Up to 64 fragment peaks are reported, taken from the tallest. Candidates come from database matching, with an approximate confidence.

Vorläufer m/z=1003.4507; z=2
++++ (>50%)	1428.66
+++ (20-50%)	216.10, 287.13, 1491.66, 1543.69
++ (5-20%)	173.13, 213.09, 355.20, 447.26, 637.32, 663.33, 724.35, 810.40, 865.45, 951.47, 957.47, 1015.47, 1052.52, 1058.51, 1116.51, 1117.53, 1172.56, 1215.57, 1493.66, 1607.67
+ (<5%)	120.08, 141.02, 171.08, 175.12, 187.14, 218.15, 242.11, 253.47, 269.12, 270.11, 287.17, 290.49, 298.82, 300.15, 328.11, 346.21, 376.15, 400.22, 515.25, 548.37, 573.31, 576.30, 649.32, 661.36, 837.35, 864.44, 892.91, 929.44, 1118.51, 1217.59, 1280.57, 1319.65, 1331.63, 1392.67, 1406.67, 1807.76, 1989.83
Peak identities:
| m/z | ion |
|---|---|
| 175.12 | y1 |
| 637.32 | y5 |
| 724.35 | y6 |
| 1015.47 | y9 |
| 1116.51 | y10 |
| 1491.66 | y13 |
| 216.10 | b2 |
| 287.13 | b3 |
| 400.22 | b4 |
| 515.25 | b5 |
| 573.31 | y5-CH4SO |
| 864.44 | y8-CH4SO |
| 951.47 | y9-CH4SO |
| 1052.52 | y10-CH4SO |
| 269.12 | b3-H2O |
| 270.11 | b3-NH3 |
| 328.11 | internal DPD |
| 376.15 | internal PDY |
| 120.08 | F immonium |
Possible peptides:
1. TNALDPDYTSGFSPFAM[+15.9949]R (0.99)
Mass error: -0.9 ppm | Matched intensity: 38% | Cleavages seen: 9 of 17 | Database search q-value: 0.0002 | From protein: RNA-binding protein NOB1 (LOC113493801, A0A7E5VH95) | Protein positions: 377-394 | Precursor neutral mass: 2004.887 Da | Order taken from the database: T1-N2, P6-Y8, S10-F12, P14-M17

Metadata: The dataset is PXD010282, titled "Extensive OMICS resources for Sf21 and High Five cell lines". The study's record names Spodoptera frugiperda and Trichoplusia ni. Sample details: strain: High Five; material: cells; extract: tryptic peptides, high pH reversed-phase prefractionated; method: MaxQuant Andromeda peak list, HCD FTMS. Digestion: trypsin. Charge deconvolution was applied to those fragments whose charge was readable.